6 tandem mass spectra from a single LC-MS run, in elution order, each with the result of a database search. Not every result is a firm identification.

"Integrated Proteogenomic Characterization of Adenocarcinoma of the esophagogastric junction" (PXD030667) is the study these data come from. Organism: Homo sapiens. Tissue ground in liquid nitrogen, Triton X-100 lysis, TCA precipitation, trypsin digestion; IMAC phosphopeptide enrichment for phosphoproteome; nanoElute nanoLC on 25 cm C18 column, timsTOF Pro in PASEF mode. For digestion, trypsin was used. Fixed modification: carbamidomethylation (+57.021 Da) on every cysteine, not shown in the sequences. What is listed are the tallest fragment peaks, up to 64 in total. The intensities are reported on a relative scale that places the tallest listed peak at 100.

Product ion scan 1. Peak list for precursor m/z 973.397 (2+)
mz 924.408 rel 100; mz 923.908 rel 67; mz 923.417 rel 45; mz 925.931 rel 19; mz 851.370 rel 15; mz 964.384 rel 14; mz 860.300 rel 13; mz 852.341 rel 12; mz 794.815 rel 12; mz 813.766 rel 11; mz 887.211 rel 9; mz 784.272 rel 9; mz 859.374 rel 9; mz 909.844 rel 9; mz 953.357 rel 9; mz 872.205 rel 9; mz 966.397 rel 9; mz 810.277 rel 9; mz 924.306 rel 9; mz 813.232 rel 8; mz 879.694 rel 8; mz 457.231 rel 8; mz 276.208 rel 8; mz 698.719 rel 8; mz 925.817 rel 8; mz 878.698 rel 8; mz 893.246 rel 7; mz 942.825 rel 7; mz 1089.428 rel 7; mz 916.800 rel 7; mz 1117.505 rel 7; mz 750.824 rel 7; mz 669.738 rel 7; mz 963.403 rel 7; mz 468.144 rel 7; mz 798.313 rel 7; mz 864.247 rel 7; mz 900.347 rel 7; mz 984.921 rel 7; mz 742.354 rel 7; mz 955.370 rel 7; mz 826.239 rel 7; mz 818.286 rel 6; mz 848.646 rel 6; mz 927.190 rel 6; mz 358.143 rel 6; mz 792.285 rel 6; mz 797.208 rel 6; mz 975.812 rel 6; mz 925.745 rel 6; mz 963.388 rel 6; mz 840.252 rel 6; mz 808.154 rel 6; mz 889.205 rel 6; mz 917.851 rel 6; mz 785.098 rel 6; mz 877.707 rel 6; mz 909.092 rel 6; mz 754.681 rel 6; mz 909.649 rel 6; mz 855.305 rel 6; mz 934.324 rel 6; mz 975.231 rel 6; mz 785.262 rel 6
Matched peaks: y(6) = 742.35, y(15)^2+ = 852.34, b(4) = 457.23, b(10) = 1089.43, b(16)^2+ = 900.35, b(16)-H3PO4^2+ = 851.37, prec-H3PO4^2+ = 924.41
Candidates, best first:
  IEDVGSDEEDDS(+79.97)GKDKK (very likely)
Modifications: phosphorylation on S12
Formula: C74H121N20O39P
Calculated monoisotopic mass: 1944.7837 Da

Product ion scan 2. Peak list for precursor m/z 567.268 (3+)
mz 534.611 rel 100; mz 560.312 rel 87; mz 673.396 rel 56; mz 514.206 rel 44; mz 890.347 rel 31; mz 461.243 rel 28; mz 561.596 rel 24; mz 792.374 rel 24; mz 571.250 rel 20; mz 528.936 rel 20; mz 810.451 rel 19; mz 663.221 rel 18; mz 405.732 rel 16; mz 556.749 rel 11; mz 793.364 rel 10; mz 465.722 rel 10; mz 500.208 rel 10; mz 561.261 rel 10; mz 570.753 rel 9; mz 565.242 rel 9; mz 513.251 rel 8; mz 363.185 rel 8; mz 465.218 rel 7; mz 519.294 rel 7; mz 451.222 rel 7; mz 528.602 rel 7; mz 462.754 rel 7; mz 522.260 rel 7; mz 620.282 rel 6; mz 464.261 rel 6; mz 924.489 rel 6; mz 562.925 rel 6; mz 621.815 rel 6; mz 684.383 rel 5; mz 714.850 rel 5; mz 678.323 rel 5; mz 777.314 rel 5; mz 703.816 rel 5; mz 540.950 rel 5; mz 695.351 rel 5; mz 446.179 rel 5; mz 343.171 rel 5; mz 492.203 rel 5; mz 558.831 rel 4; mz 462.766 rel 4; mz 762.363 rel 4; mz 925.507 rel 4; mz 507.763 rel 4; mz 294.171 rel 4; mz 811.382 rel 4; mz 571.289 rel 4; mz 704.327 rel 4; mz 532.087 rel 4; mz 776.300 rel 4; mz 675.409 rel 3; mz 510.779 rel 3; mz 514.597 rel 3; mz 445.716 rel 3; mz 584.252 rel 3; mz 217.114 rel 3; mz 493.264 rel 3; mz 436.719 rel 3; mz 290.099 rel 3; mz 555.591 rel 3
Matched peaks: y(4) = 461.24, y(5) = 560.31, y(6) = 673.40, y(7) = 810.45, y(7)^2+ = 405.73, y(8) = 924.49, y(8)^2+ = 462.75, y(9)^2+ = 519.29, y(12)^2+ = 703.82, b(2) = 294.17, b(5) = 663.22, b(6) = 776.30, b(7) = 890.35, b(8)^2+ = 514.21, b(9)^2+ = 570.75, b(10)^2+ = 620.28, y(3)-NH3 = 343.17, y(9)-NH3^2+ = 510.78, b(3)-H3PO4 = 363.19, b(5)-H3PO4 = 565.24, b(6)-H3PO4 = 678.32, b(7)-H3PO4 = 792.37, b(8)-H3PO4^2+ = 465.22, b(10)-H3PO4^2+ = 571.29, b(11)-H3PO4^2+ = 621.82, prec-H3PO4^3+ = 534.61, prec-H2O^3+ = 561.26, prec-NH3^3+ = 561.60, NHLV internal = 464.26
Candidates, best first:
  RHS(+79.97)SDINHLVTQGR (likely)
  RHSS(+79.97)DINHLVTQGR (long shot)
These differ only in where the modification sits.

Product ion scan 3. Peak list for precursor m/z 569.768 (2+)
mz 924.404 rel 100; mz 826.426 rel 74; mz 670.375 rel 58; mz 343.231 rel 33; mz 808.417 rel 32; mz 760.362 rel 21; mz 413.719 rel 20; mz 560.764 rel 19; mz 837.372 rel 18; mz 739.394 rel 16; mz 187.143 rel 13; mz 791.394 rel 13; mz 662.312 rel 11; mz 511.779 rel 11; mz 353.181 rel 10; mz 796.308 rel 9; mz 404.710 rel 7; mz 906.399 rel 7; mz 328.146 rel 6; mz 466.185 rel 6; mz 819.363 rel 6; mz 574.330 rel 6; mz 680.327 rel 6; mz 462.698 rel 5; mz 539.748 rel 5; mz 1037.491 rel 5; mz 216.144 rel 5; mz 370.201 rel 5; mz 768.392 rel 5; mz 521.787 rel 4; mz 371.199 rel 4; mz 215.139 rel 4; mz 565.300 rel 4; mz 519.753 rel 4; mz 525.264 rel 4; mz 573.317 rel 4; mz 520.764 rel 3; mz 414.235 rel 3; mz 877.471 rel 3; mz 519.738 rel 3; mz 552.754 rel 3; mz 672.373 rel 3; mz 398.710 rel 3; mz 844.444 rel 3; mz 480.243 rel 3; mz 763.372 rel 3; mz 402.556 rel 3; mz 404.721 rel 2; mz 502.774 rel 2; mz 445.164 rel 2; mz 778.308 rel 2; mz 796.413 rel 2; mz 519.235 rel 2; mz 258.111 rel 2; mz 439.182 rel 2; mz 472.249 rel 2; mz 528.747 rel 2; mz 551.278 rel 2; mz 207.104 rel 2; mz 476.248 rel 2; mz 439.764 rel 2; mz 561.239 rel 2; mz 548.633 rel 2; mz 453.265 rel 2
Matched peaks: y(3) = 343.23, y(5) = 573.32, y(6) = 670.38, y(7) = 837.37, y(8) = 924.40, y(8)^2+ = 462.70, y(9) = 1037.49, b(2) = 215.14, b(7) = 796.31, y(7)-H3PO4 = 739.39, y(7)-H2O = 819.36, y(7)-H3PO4^2+ = 370.20, y(8)-H3PO4 = 826.43, y(8)-H2O = 906.40, y(8)-H3PO4^2+ = 413.72, b(4)-H3PO4 = 371.20, b(7)-H2O = 778.31, a(2) = 187.14, prec-H2O^2+ = 560.76, PTE internal = 328.15
Candidates, best first:
  TLSS(+79.97)PTEPVK (near certain)
Modifications: phosphorylation on S4
Formula: C46H80N11O20P
Calculated monoisotopic mass: 1137.5319 Da

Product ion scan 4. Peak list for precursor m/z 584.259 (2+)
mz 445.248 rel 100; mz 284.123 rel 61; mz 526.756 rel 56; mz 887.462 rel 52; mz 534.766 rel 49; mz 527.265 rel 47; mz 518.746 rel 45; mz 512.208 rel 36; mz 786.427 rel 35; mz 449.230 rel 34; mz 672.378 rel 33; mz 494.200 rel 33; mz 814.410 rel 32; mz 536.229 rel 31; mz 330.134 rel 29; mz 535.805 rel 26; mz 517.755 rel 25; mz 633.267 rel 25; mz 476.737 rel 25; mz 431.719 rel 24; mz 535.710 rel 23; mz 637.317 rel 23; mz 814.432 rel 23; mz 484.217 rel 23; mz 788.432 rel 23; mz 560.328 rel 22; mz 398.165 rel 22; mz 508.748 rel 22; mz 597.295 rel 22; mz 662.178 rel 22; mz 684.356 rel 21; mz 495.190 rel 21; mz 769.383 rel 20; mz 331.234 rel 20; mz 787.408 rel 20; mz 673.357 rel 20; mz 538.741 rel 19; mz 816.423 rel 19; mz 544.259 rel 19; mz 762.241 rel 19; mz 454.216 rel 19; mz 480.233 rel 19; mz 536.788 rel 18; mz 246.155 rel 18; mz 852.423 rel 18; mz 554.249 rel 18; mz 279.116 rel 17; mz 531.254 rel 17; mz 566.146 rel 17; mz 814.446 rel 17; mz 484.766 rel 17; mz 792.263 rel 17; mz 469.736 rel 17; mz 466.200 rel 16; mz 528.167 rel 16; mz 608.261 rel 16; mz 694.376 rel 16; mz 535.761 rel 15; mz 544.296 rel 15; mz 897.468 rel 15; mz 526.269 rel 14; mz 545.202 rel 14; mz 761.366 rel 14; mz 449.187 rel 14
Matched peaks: y(2) = 246.16, y(4) = 445.25, y(6) = 672.38, y(7) = 786.43, y(8) = 887.46, y(7)-NH3 = 769.38, b(3)-H3PO4 = 284.12, b(4)-H3PO4 = 398.17, b(5)-H3PO4 = 512.21
Candidates, best first:
  (+42.01)-S(+79.97)ATNNIAQAR (near certain)
Modifications: acetylation on the N-terminus and phosphorylation on S1
Formula: C43H75N16O20P
Calculated monoisotopic mass: 1166.5081 Da

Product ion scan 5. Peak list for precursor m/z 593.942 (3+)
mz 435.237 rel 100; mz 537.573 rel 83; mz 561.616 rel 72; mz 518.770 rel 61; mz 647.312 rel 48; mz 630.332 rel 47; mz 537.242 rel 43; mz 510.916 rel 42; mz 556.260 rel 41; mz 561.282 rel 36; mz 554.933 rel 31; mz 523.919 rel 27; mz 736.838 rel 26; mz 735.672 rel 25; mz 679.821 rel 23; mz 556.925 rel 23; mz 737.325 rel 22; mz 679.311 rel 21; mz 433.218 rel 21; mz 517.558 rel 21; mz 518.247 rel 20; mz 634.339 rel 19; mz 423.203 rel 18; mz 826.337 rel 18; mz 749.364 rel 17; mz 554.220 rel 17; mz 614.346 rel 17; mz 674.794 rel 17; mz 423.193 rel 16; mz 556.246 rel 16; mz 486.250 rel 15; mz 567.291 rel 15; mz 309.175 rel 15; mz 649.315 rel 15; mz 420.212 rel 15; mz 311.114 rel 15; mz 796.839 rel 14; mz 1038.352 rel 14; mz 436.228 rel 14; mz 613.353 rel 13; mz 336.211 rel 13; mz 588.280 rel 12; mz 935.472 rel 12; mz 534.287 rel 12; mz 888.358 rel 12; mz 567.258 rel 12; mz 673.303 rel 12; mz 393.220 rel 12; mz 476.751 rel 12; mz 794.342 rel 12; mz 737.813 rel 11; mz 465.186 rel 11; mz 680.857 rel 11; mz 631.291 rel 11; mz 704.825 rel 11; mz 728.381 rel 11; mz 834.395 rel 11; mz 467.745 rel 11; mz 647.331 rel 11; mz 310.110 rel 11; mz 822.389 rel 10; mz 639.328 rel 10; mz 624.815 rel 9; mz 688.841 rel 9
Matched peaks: y(3) = 435.24, y(5) = 647.31, y(10)^2+ = 679.31, y(11)^2+ = 736.84, y(12)^3+ = 537.24, b(4) = 423.20, b(7)^2+ = 420.21, b(8)^2+ = 476.75, b(9)^2+ = 567.26, b(11)^2+ = 673.30, y(10)-H3PO4^2+ = 630.33, y(12)-NH3^2+ = 796.84, b(7)-NH3 = 822.39, b(8)-NH3 = 935.47, b(8)-H2O^2+ = 467.75, b(13)-H2O^2+ = 794.34, prec-H3PO4^3+ = 561.28, prec-NH3^3+ = 588.28, y(12)^3+ isotope = 537.57, prec-H3PO4^3+ isotope = 561.62
Candidates, best first:
  LGHDPYRLT(+79.97)PDPYR (very likely)
Modifications: phosphorylation on T9
Formula: C77H115N22O25P
Calculated monoisotopic mass: 1778.8141 Da

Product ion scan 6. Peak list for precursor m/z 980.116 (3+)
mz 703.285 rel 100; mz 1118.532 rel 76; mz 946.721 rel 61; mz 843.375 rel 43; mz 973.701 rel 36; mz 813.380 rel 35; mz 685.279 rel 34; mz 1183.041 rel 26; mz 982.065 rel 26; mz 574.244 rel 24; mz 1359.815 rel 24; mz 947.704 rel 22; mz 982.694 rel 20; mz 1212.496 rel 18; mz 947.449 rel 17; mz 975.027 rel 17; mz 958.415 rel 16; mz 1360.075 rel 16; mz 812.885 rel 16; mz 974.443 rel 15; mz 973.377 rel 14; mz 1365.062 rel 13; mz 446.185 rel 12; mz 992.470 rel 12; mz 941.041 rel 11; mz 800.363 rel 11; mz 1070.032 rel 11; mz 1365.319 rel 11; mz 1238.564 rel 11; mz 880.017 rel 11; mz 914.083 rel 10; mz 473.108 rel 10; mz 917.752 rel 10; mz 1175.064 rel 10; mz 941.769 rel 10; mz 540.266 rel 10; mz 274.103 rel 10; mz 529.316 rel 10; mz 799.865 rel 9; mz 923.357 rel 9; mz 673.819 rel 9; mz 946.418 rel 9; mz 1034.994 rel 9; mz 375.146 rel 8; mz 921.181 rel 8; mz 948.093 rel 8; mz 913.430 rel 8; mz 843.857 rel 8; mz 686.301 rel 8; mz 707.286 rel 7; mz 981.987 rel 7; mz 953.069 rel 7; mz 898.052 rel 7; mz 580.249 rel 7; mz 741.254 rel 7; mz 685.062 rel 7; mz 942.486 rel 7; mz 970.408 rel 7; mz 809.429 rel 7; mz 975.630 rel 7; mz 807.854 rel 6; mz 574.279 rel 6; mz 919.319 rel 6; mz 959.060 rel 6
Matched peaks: y(13)^2+ = 799.87, y(14)^2+ = 843.38, y(20)^2+ = 1118.53, y(21)^2+ = 1183.04, b(4) = 375.15, b(5) = 446.19, b(6) = 574.24, b(7) = 703.29, b(10) = 958.42, y(10)-H3PO4^2+ = 574.28, y(22)-NH3^2+ = 1238.56, b(7)-H2O = 685.28, prec-H3PO4^3+ = 947.45, prec-NH3^3+ = 974.44, SAD internal = 274.10, y(13)^2+ isotope = 800.36
Candidates, best first:
  TSADAQEPASPVVSPQQSPPTS(+79.97)PHTWR (toss-up)
  TSADAQEPASPVVSPQQS(+79.97)PPTSPHTWR (long shot)
These differ only in where the modification sits.